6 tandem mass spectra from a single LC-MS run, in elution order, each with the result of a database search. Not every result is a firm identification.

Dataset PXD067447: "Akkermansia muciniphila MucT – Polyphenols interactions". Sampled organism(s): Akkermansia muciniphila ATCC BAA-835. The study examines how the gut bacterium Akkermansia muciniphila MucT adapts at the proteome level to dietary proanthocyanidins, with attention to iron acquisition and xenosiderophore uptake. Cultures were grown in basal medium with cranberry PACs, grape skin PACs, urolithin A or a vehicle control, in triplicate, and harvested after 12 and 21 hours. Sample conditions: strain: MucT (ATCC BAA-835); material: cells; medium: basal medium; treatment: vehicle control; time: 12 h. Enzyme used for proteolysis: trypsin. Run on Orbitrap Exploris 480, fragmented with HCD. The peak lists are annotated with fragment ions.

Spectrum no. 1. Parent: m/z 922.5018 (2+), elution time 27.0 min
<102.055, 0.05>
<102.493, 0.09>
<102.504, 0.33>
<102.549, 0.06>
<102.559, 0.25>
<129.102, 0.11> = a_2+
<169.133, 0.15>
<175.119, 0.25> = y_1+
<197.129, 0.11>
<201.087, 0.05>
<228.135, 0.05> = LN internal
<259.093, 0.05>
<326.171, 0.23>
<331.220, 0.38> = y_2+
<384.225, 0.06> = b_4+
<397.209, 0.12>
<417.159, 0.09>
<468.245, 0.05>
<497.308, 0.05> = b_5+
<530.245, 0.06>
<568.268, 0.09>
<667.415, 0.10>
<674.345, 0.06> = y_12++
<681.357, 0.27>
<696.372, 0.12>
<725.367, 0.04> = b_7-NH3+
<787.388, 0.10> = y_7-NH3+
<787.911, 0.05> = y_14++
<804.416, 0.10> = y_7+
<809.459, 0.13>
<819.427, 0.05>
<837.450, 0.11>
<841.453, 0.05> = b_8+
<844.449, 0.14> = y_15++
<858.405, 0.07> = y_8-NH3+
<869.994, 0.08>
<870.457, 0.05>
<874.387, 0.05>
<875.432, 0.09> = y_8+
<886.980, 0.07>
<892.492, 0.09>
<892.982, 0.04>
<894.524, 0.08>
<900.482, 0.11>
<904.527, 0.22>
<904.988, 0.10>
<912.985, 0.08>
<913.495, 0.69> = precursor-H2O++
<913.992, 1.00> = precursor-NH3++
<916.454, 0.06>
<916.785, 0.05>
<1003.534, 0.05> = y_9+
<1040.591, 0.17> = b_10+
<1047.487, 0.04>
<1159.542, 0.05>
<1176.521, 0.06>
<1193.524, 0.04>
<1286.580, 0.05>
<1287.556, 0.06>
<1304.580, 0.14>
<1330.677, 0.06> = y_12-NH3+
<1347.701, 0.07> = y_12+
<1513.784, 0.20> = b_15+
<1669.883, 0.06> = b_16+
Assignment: GVLNIC[+71.0371]AVKAPGFGDRR (0.75)
Measured neutral mass: 1842.989 Da

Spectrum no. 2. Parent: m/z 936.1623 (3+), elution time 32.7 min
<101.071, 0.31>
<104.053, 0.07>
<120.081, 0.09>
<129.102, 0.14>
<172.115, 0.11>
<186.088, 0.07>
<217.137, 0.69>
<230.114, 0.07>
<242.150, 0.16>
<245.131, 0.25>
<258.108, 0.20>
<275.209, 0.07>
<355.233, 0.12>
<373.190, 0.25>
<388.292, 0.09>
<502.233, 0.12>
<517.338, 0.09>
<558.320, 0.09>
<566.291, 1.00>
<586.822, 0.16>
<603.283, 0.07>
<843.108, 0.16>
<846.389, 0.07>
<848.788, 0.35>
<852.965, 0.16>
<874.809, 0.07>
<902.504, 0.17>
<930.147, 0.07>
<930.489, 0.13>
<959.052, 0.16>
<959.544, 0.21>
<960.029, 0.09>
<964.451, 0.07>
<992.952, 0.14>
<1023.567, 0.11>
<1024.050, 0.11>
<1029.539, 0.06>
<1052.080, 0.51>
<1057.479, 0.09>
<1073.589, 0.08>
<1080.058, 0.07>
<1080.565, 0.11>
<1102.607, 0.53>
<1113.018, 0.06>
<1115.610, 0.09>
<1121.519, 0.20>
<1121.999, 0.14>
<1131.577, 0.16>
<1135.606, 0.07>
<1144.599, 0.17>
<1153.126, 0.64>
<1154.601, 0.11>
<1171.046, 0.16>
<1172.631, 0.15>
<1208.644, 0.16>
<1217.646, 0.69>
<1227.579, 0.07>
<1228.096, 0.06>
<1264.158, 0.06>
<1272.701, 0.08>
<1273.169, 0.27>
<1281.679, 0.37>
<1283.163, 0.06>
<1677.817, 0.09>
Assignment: no reliable match
Measured neutral mass: 2805.465 Da

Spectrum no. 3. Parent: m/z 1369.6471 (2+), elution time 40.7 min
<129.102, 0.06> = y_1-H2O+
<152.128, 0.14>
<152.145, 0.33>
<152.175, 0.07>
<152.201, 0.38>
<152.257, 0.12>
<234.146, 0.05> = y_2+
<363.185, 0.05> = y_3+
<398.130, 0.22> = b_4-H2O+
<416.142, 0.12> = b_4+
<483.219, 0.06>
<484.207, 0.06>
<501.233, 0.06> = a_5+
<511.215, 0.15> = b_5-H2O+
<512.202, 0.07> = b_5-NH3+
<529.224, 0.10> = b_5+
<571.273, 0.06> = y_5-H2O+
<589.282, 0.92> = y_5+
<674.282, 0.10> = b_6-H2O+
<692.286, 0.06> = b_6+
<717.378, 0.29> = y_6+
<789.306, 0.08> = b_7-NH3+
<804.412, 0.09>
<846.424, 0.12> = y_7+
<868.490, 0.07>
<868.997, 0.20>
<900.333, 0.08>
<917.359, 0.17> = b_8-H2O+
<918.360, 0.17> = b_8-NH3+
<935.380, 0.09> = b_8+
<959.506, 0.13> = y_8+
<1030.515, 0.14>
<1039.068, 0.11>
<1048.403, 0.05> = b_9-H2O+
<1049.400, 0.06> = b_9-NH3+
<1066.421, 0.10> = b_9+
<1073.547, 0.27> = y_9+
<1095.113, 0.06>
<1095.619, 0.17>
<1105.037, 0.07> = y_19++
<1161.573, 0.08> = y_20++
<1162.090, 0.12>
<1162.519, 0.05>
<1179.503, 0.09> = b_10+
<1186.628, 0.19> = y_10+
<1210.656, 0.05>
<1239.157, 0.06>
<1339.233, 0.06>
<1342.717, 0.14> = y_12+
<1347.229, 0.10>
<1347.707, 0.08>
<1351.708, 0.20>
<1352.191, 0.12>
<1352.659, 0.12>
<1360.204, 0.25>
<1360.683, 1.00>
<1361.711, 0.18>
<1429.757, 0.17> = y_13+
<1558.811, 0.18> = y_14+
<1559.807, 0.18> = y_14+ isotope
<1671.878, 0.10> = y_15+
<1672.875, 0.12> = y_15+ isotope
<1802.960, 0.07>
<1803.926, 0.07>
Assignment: EGNDLYNEMIESGVINLEKPEESK via the M+1 peak (0.99)
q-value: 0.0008
Measured neutral mass: 2737.280 Da (M+1 peak)

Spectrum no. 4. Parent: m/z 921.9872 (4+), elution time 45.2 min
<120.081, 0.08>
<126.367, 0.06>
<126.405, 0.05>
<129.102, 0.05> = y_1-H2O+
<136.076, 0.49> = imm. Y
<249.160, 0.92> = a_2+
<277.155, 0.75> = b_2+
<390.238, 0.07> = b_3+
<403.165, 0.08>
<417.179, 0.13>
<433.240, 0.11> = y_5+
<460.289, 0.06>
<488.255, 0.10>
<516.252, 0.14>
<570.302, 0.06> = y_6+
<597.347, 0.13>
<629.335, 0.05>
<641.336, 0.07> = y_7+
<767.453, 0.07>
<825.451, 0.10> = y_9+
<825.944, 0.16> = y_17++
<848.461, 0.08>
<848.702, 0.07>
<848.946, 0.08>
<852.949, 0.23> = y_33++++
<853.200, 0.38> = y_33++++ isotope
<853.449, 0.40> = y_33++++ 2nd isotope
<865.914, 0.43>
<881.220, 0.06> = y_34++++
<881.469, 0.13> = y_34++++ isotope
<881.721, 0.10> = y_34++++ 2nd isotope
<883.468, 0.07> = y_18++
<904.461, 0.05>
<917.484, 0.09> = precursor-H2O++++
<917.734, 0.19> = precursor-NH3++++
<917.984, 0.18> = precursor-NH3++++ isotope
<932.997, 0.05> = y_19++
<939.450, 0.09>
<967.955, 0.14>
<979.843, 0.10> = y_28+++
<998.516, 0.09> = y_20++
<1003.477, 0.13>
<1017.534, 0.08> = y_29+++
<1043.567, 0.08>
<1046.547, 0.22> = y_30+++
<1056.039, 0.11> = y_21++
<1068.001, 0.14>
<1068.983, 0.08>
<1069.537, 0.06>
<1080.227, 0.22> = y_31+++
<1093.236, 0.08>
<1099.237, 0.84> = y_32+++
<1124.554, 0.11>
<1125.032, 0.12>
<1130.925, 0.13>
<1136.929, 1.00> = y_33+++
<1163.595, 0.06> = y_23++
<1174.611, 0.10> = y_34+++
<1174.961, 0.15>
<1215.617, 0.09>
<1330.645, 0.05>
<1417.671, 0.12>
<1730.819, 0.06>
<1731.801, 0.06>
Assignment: YLLGTSIARPC[+71.0371]ISKDMVDLAIREGADAIAHGATGK (0.65)
Measured neutral mass: 3683.920 Da

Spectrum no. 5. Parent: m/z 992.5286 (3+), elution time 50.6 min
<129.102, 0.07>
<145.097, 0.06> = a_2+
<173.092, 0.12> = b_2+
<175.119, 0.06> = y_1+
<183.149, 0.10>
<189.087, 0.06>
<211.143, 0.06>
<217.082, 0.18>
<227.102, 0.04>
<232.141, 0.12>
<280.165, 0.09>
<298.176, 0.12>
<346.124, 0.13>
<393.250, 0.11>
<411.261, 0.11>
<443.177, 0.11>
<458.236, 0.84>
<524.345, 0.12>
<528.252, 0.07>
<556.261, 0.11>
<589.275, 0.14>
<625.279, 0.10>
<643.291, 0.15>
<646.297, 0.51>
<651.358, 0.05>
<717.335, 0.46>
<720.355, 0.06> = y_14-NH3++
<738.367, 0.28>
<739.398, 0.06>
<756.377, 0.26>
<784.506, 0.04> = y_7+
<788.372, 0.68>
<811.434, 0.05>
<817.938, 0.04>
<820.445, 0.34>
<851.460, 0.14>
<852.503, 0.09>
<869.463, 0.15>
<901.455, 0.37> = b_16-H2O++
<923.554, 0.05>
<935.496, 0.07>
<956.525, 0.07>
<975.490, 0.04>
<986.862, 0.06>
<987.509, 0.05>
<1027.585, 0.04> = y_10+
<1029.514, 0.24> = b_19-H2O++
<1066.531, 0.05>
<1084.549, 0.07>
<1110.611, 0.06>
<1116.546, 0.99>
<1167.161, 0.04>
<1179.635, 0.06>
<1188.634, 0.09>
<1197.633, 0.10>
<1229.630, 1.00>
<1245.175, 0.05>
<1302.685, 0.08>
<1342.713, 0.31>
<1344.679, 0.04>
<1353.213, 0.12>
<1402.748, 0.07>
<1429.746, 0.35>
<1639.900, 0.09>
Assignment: TAVTDIEMFRKLLDEGQAGDNVGLLLR via the M+1 peak (0.30)
Measured neutral mass: 2974.564 Da (M+1 peak)

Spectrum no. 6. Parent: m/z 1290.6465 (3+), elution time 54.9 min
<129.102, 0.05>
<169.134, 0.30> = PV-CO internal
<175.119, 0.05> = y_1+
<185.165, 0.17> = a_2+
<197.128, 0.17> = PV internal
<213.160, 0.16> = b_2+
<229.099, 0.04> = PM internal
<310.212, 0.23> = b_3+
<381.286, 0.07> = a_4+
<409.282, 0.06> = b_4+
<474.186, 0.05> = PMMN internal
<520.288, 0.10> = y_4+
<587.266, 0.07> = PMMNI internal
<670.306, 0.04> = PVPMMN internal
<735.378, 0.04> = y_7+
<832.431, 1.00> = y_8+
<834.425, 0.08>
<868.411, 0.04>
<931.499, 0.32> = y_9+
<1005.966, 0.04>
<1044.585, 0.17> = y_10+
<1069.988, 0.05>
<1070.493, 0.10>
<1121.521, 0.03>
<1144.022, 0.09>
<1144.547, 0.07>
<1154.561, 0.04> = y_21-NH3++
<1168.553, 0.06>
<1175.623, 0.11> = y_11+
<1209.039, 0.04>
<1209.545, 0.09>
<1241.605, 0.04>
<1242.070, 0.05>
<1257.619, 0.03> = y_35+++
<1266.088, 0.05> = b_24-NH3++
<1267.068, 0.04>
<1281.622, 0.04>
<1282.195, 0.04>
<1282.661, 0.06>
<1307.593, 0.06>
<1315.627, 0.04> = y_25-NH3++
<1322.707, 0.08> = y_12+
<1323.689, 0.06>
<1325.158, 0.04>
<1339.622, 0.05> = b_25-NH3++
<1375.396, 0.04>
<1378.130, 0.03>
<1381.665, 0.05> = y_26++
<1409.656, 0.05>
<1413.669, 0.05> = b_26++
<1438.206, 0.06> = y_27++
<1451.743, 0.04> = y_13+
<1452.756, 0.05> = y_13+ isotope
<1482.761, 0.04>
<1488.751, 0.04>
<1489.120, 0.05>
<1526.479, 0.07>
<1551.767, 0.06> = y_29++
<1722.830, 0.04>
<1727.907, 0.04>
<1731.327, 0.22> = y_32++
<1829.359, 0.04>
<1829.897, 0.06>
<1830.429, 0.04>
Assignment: VLPVPMMNIIN[+0.9840]GGAHSDAPIDFQEFMIVPSGAPTFR (0.60); VLPVPMMNIINGGAHSDAPIDFQ[+0.9840]EFMIVPSGAPTFR (0.05)
Measured neutral mass: 3868.918 Da